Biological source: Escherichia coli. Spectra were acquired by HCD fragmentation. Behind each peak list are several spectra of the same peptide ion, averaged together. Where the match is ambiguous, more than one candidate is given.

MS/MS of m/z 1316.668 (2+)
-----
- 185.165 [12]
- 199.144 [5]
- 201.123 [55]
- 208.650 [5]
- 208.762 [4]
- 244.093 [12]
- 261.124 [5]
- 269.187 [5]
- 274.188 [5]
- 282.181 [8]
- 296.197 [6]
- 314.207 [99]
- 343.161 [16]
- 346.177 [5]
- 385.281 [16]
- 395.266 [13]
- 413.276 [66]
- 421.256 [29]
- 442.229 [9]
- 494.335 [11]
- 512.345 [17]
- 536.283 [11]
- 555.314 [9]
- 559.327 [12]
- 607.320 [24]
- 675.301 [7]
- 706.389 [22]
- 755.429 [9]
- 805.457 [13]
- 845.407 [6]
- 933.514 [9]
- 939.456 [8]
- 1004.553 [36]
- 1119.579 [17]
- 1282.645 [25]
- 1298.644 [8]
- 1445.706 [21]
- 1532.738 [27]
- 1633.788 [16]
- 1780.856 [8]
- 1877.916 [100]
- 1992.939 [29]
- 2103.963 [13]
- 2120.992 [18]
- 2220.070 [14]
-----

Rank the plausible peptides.
TVLVVQDPFTSYYDAQVVADFVR
Confidence: near certain, 99%

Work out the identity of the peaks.
y16+ = 1877.916, b3+ = 314.207, b4+ = 413.276, b2+ = 201.123, y9+ = 1004.553, y17+ = 1992.939, y3+ = 421.256, y13+ = 1532.738, y11+ = 1282.645, y5+ = 607.320, y6+ = 706.389, y12+ = 1445.706, y18+ = 2120.992, y10+ = 1119.579, b5+ = 512.345, internal VQD = 343.161, a4+ = 385.281, y14+ = 1633.788, y19+ = 2220.070, y7+ = 805.457, b4-H2O+ = 395.266, y18-NH3+ = 2103.963, internal QD = 244.093, y4+ = 536.283, b5-H2O+ = 494.335, internal VVQD = 442.229, b7+ = 755.429, y8+ = 933.514, y16++ = 939.456, y15+ = 1780.856, b3-H2O+ = 296.197, y2+ = 274.188, internal VV = 199.144, internal PFT = 346.177

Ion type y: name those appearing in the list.
y2, y3, y4, y5, y6, y7, y8, y9, y10, y11, y12, y13, y14, y15, y16, y17, y18 and y19.

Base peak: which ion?
The ion y16+ gives the peak at m/z 1877.916; it corresponds to the last 16 residues (PFTSYYDAQVVADFVR), charge 1+.

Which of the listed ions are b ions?
b2, b3, b4, b5 and b7.